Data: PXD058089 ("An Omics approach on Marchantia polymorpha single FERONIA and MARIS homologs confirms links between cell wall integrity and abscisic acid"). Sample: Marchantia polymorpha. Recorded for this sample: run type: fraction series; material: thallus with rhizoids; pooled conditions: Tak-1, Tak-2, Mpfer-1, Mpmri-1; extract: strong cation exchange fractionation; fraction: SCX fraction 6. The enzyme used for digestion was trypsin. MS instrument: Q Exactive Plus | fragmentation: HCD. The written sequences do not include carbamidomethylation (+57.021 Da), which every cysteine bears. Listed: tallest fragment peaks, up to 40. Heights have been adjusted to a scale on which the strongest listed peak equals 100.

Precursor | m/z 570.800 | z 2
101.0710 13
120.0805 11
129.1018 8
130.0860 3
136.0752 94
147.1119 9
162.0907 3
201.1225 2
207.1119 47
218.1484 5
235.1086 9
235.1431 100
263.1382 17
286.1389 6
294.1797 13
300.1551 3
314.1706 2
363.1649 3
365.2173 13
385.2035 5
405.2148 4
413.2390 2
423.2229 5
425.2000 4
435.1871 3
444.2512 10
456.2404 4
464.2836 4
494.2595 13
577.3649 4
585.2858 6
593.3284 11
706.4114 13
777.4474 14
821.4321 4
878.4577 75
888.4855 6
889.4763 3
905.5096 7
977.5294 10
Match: YVGDIVAEFK 99%
Molecular formula: C54H81N11O16
Share of listed intensity explained: 71%
Cleavages seen: 9 of 9
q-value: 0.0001
From protein: Kinesin-like calmodulin-binding protein (AXG93_4225s1170, A0A176WSK4)
Residues: 511-520
Stretches of unproven order: none
Peak labels:
120.0805 imm F
129.1018 y1-H2O
130.0860 y1-NH3
136.0752 imm Y
147.1119 y1
235.1431 a2
263.1382 b2
286.1389 int. GDI
294.1797 y2
300.1551 int. VAE
405.2148 y3-H2O
413.2390 int. IVAE
423.2229 y3
435.1871 b4
494.2595 y4
593.3284 y5
706.4114 y6
821.4321 y7
878.4577 y8
977.5294 y9
Looks chimeric with: SFQAELVFAK (2+), giving y2 218.1484, b2 235.1086, b3 363.1649, y3 365.2173, y4 464.2836, y5 577.3649, y7 777.4474, y8 905.5096